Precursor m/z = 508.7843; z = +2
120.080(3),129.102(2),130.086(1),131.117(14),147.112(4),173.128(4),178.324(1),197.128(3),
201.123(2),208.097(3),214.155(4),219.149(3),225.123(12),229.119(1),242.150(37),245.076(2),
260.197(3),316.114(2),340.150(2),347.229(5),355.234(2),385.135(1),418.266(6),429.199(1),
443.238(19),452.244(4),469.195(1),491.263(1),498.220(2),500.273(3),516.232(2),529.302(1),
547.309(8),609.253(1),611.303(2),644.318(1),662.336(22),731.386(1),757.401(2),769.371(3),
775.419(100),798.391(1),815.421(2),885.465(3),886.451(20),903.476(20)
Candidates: {"IQLDEASIK": "99%"}
Modifications: none | Monoisotopic mass: 1015.5550 Da | Mass error: -0.9 ppm | Share of listed intensity explained: 84% | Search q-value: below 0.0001 | Source protein: Xylose reductase (FGENESH: predicted gene_11.74, A0A0K3CLY8) | Position in protein: 275-283 | Protein's organism: Rhodotorula toruloides | Neutral mass: 1015.554 Da | Specificity: one end was not made by the enzyme | Order taken from the database: none
Fragment ions:
y1-H2O: 129.102
y1-NH3: 130.086
y1: 147.112
y4-NH3++: 201.123
a2: 214.155
b2-NH3: 225.123
int(LD): 229.119
b2: 242.150
int(DE): 245.076
y2: 260.197
int(DEA): 316.114
y3: 347.229
b3: 355.234
y4: 418.266
int(LDEA): 429.199
y8-H2O++: 443.238
y8++: 452.244
prec-NH3++: 500.273
y5-H2O: 529.302
y5: 547.309
y6-H2O: 644.318
y6: 662.336
y7: 775.419
y8-H2O: 885.465
y8-NH3: 886.451
y8: 903.476

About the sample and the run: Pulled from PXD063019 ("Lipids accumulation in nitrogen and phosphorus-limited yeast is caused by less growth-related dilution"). Species listed for the study: Yarrowia lipolytica and Rhodotorula toruloides. Sample details: strain: IFO0880; material: cells; method: label-free data-dependent acquisition, Orbitrap Fusion Lumos. The protein sample was treated with trypsin for digestion. How were the ions fragmented? By HCD.